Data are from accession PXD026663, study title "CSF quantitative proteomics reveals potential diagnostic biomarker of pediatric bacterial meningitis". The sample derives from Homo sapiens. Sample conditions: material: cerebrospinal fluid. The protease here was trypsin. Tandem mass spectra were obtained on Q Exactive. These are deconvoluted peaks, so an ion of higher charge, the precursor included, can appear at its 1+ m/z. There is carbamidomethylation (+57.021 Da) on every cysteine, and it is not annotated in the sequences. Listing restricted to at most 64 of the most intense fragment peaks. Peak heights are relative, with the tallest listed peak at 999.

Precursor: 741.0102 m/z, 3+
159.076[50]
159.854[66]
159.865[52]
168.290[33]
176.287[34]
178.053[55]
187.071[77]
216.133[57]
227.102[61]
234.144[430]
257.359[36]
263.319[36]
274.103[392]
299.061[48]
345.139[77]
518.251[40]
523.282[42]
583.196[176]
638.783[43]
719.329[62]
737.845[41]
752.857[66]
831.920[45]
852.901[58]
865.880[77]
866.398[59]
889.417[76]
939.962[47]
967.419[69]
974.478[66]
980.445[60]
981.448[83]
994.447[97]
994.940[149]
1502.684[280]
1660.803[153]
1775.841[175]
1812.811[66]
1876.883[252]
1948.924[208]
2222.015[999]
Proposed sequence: SGEATDGARPQALPEPMQESK, carrying a sodium ion in place of a proton (+21.982 Da) at an undetermined site
Match probability: 40%
Peak assignments: internal GE-CO = 159.076 | internal GE = 187.071 | y2-H2O = 216.133 | y2 = 234.144 | b3 = 274.103 | b4 = 345.139 | y6 = 719.329 | b17 2+ = 865.880 | y8 = 967.419 | y18 2+ = 974.478 | b19 2+ = 994.447 | b19 2+ iso1 = 994.940 | b15 = 1502.684 | y15 = 1660.803 | y16 = 1775.841 | y17 = 1876.883